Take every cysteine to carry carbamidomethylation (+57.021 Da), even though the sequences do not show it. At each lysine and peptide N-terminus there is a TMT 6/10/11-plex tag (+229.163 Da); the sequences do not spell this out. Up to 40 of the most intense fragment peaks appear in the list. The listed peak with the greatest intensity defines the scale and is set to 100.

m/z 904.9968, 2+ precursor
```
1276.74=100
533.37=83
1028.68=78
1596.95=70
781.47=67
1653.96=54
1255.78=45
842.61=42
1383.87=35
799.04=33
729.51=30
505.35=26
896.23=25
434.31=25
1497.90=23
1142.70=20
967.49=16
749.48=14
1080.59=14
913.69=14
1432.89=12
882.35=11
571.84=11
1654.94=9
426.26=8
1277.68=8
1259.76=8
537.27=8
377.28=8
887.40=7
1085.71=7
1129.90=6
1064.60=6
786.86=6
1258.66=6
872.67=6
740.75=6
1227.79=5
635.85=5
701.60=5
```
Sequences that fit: {"FGVPVIADGGIQNVGH": "99%"}
Monoisotopic mass: 1807.9784 Da
Precursor mass error: +0.4 ppm
Backbone bonds with an ion: 14 of 15
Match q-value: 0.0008
Source protein: Inosine-5'-monophosphate dehydrogenase 2 (IMPDH2, P12268)
Organism: Homo sapiens
Specificity: one end was not made by the enzyme
Order taken from the database: P4-V5
Peaks accounted for: 426.26 [y4], 781.47 [y8], 967.49 [y10 +AD], 1080.59 [y11 +I], 1276.74 [y13 +PV], 1432.89 [y15 +GV], 377.28 [b1 +F], 434.31 [b2 +G], 533.37 [b3 +V], 729.51 [b5 +PV], 842.61 [b6 +I], 913.69 [b7 +A], 1028.68 [b8 +D], 1085.71 [b9 +G], 1142.70 [b10 +G], 1255.78 [b11 +I], 1383.87 [b12 +Q], 1497.90 [b13 +N], 1596.95 [b14 +V], 1653.96 [b15 +G], 537.27 [y5-NH3], 1258.66 [y13-H2O], 1259.76 [y13-NH3], 505.35 [a3], 701.60 [a5], 1227.79 [a11], 896.23 [precursor-H2O++], 1277.68 [y13 13C], 1654.94 [b15 13C]

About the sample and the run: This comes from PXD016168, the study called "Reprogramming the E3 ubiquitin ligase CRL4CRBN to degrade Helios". The biological material was derived from Homo sapiens. The sample: run type: fraction series; strain: Jurkat; material: cells; health: T-cell acute lymphoblastic leukemia cell line; time: 4 hours; tmt channels: vehicle (DMSO) x3, ALV1 1 µM, ALV2 1 µM; fraction: 23. The protease used was trypsin. Data were collected with CID fragmentation on Orbitrap Fusion Lumos. The fragment scans are low resolution (about ±0.5 m/z).